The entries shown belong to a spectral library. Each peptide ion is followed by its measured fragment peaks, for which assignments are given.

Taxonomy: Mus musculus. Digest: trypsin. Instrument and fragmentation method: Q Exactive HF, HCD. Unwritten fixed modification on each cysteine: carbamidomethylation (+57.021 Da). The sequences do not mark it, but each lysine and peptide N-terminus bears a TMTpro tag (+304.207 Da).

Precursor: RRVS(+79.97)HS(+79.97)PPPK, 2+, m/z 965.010
(867.033 1000)
(742.479 939) (y4+)
(876.038 890)
(645.426 773) (y3+)
(548.373 685) (y2+)
(853.036 589)
(991.588 567)
(451.320 421) (y1+)
(1009.599 392)
(858.521 388)
(388.288 362)
(305.215 329) (whole tag)
(1089.565 320) (b6-H3PO4+)
(974.562 308)
(785.507 220) (b4-H3PO4+)
(724.468 193) (y4-H2O+)
(136.062 146)
(862.041 140)
(1317.783 137)
(858.028 135)
(844.524 135)
(696.474 130)
(575.396 113)
(768.481 100)
(949.565 93)
(617.418 90) (b2+)
(1300.756 88)
(419.294 85)
(230.171 85)
(1577.933 83)
(1604.929 77)
(461.318 76) (b1+)
(605.324 76)
(905.540 73)
(656.453 73)
(1603.925 71)
(627.416 70) (y3-H2O+)
(688.491 69) (a3+)
(1573.916 68)
(1555.899 67)
(1601.919 67)
(152.057 66)
(1559.911 65)
(885.045 64)
(1600.918 62)
(1572.916 61)
(671.464 60)
(880.544 58)
(1576.929 57)
(233.181 55)
(691.491 55)
(716.486 54) (b3+)
(659.887 54)
(1575.931 54)
(650.882 53)
(1590.929 52)
(733.512 52)
(922.567 52) (b5-H3PO4+)
(1558.904 51)
(844.032 49)
(559.401 48)
(837.509 46)
(948.556 45) (y6-H3PO4+)
(175.119 45)
Chance of being right: 99%

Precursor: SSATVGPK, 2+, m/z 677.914
(548.373 1000) (y2+)
(645.426 623)
(605.395 568) (y3+)
(451.320 562) (y1+)
(742.479 500)
(264.134 476)
(230.170 431)
(323.216 410)
(371.743 385)
(136.062 374)
(418.209 350)
(651.364 340) (b4+)
(305.214 318) (whole tag)
(152.057 288)
(750.432 226) (b5+)
(388.288 216)
(550.316 213) (b3+)
(392.246 192) (b1+)
(1200.701 178)
(420.269 176)
(732.422 167) (b5-H2O+)
(175.119 166)
(807.454 166) (b6+)
(274.690 147)
(633.353 136) (b4-H2O+)
(167.082 134)
(479.279 133) (b2+)
(558.821 125)
(335.171 120)
(252.134 118)
(195.113 118)
(349.187 117)
(1199.703 114)
(396.257 114)
(139.087 113)
(704.463 111) (y4+)
(553.670 109)
(323.225 99)
(278.150 99)
(722.438 97) (a5+)
(233.180 90)
(805.512 78) (y5+)
(1198.697 77)
(607.338 77)
(547.667 73)
(522.321 71) (a3+)
(236.140 67)
(167.118 65)
(376.231 62)
(173.150 61)
(623.369 60) (a4+)
(248.194 60)
(451.274 58)
(394.254 57) (y5-H2O++)
(547.370 56)
(312.049 56)
(468.796 54)
(181.097 54)
(364.251 53) (a1+)
(330.060 51)
(559.674 50)
(468.776 50)
(515.261 48)
(1194.685 47)
Chance of being right: 99%

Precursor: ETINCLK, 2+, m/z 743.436
(451.320 1000) (y1+)
(305.215 611) (whole tag)
(230.170 541)
(434.257 519) (b1+)
(323.225 487)
(535.305 352) (b2+)
(388.288 311)
(136.062 300)
(724.436 239) (y3+)
(762.432 238) (b4+)
(152.057 231)
(838.480 218) (y4+)
(233.181 217)
(548.373 213)
(648.389 212) (b3+)
(564.405 201) (y2+)
(406.263 190) (a1+)
(1325.722 165)
(1331.740 165)
(457.212 162)
(1330.743 149)
(175.119 149)
(922.463 141) (b5+)
(1328.732 132)
(1324.726 131)
(248.194 126)
(227.103 108)
(620.394 107) (a3+)
(120.081 104)
(199.108 104)
(232.177 102)
(167.082 102)
(894.469 100) (a5+)
(136.076 99)
(517.295 96) (b2-H2O+)
(294.693 88)
(831.453 87)
(951.561 87) (y5+)
(418.298 85)
(301.467 83)
(574.352 82)
(491.279 77)
(173.150 77)
(588.380 76)
(195.077 74)
(381.213 74)
(348.257 71)
(322.241 71)
(1327.730 68)
(420.242 67)
(557.299 66)
(1313.711 65)
(1035.543 64) (b6+)
(388.164 62) (int(INC))
(1052.612 62) (y6+)
(538.352 61)
(391.746 58)
(178.167 55)
(1312.713 55)
(721.159 55)
(630.380 54) (b3-H2O+)
(507.310 54) (a2+)
(944.538 53)
(1307.699 53)
Chance of being right: 99%

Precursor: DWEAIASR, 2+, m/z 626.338
(832.432 1000) (y7+)
(175.119 539) (y1+)
(517.310 440) (y5+)
(806.401 374) (b4+)
(1091.531 328)
(420.241 273) (b1+)
(735.364 262) (b3+)
(1096.549 247)
(1095.544 239)
(158.092 184) (y1-NH3+)
(1094.540 184)
(1090.531 172)
(387.166 168) (int(WEA))
(305.214 167) (whole tag)
(323.225 158)
(230.171 153)
(451.320 129)
(212.631 118)
(1079.526 107)
(1074.507 95)
(919.484 89) (b5+)
(316.161 82) (y3-NH3+)
(316.129 82) (int(WE))
(159.092 81) (immonium W)
(233.180 80)
(333.189 79) (y3+)
(1073.504 71)
(245.125 68) (y2-NH3+)
(1077.516 67)
(388.288 62)
(212.637 62)
(262.151 61) (y2+)
(1097.613 61)
(606.324 59) (b2+)
(814.422 58) (y7-H2O+)
(446.273 56) (y4+)
(381.213 54)
(418.299 53)
(322.241 52)
(1096.613 48)
(1076.512 47)
(370.139 45)
(348.257 44)
(290.146 44)
(376.251 43)
(1095.609 41)
(120.081 41)
(646.353 40) (y6+)
(136.062 40)
(500.250 38) (int(WEAI))
(224.912 38)
(185.129 37) (int(AI))
(778.406 37) (a4+)
(578.327 37) (a2+)
(167.082 35)
(298.151 34)
(531.383 34)
(891.489 34) (a5+)
(136.076 33)
(159.077 32) (int(AS))
(179.170 31)
(248.194 30)
(548.374 29)
(157.109 28) (y1-H2O+)
Chance of being right: 99%

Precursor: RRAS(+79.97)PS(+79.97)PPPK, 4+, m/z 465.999
(511.267 1000) (b6-H3PO4++)
(548.373 841) (y2+)
(341.180 683)
(340.872 587)
(379.241 522) (b4-H3PO4++)
(308.521 489)
(451.320 403) (y1+)
(462.278 355)
(253.163 262)
(323.216 191) (y3++)
(274.690 158) (y2++)
(471.284 156)
(285.514 149)
(453.765 118)
(314.525 117)
(370.728 112)
(645.427 101) (y3+)
(333.156 97)
(388.288 93)
(305.214 92) (whole tag)
(302.518 83)
(331.541 77)
(427.768 76) (b5-H3PO4++)
(335.197 75)
(167.082 70)
(405.239 57)
(510.805 56)
(344.731 54) (b3++)
(419.254 54)
(309.212 54) (b2++)
(547.370 48)
(336.217 46) (b3-NH3++)
(230.170 44)
(340.538 42)
(220.825 40)
(502.292 39)
(288.201 38)
(371.743 38) (y4++)
(510.767 37)
(308.187 35)
(453.273 34)
(346.876 31)
(195.113 30) (int(PP))
(378.740 29)
(353.736 29)
(322.220 29)
(236.160 29)
(206.477 27) (b2+++)
(167.118 27) (int(PP-CO))
(441.267 27)
(428.230 25) (b4++)
(280.204 25)
(330.733 25)
(300.699 25) (b2-NH3++)
(502.754 25)
(530.363 25) (y2-H2O+)
(340.846 25)
(233.181 25)
(551.250 24) (b6-H2O++)
(560.295 24)
(488.810 23)
(279.511 23)
(264.134 22)
(364.534 22)
Chance of being right: 99%

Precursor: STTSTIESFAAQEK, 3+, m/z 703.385
(451.320 1000) (y1+)
(120.081 797) (immonium F)
(764.412 794) (b5-H2O+)
(782.422 764) (b5+)
(580.363 613) (y2+)
(373.704 518)
(382.709 397)
(439.251 346)
(1093.571 332) (b8-H2O+)
(779.459 257) (y4+)
(663.364 249) (b4-H2O+)
(691.395 240) (y3-NH3+)
(594.342 236) (b3+)
(681.375 217) (b4+)
(708.422 197) (y3+)
(895.507 183) (b6+)
(230.171 165)
(305.215 162) (whole tag)
(562.353 151) (y2-H2O+)
(493.295 138) (b2+)
(345.709 138) (y3-H2O++)
(416.249 136)
(207.113 128) (int(SF-CO))
(1024.549 126) (b7+)
(288.669 124)
(850.497 120) (y5+)
(877.497 118) (b6-H2O+)
(235.108 117) (int(SF))
(746.401 113)
(312.155 105)
(388.288 96)
(448.257 94)
(199.072 89)
(494.768 87)
(243.134 87) (int(IE))
(392.247 84) (b1+)
(323.180 83)
(187.144 81) (int(TI-CO))
(430.246 79)
(200.103 77) (int(AQ))
(364.699 76)
(690.413 74) (y3-H2O+)
(1111.581 74) (b8+)
(576.332 72) (b3-H2O+)
(306.145 71) (int(SFA))
(323.225 70)
(738.396 66)
(233.180 64)
(153.066 64)
(744.422 63)
(754.427 63) (a5+)
(475.284 61) (b2-H2O+)
(215.139 61) (int(TI))
(191.118 60) (int(FA-CO))
(241.082 60)
(181.061 58)
(547.289 57)
(183.077 56)
(258.109 54) (int(QE))
(219.113 53) (int(FA))
(529.278 53)
(512.778 51)
(143.082 50) (int(AA))
(346.140 49)
Chance of being right: 99%